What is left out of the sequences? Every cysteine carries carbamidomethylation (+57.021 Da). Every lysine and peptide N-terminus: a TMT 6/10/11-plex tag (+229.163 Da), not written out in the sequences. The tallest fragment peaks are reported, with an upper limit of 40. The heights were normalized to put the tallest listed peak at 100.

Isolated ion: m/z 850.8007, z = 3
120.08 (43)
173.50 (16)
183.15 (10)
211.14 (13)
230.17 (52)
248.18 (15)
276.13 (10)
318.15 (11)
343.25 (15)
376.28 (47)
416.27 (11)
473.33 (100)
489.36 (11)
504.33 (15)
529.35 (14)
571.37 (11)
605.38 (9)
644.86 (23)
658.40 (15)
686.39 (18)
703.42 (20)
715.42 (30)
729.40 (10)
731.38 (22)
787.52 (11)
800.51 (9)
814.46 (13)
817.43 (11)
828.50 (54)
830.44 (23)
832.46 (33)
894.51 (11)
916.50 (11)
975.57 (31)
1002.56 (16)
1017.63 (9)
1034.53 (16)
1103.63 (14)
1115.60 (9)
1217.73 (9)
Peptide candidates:
1. SVIEGLFQQGLM[Oxidation]GIETEPK - almost certain
Modifications: oxidation on M12
Chemical formula: C108[13C]8H190N24[15N]2O35S
Monoisotopic mass: 2549.3817 Da
Error: -0.5 ppm
Share of listed intensity explained: 66%
Neutral mass: 2549.380 Da
Residues the ladder does not order: S1-V2, Q9-M12, G13-I14, T16-E17
Fragment annotation: {"y1+": 376.28, "y2+": 473.33, "y4+": 703.42, "y5+": 832.46, "y7+": 1002.56, "b2+": 416.27, "b3+": 529.35, "b4+": 658.40, "b5+": 715.42, "b6+": 828.50, "b7+": 975.57, "b8+": 1103.63, "y4-NH3+": 686.39, "y5-H2O+": 814.46, "a6+": 800.51, "int FQ": 276.13, "int GLM[Oxidation]": 318.15, "imm. F": 120.08, "whole tag": 230.17}

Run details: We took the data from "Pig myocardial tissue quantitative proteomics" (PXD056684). The sample derives from Sus scrofa domesticus. The peptides result from digestion with trypsin. MS instrument: Orbitrap Fusion | fragmentation: HCD.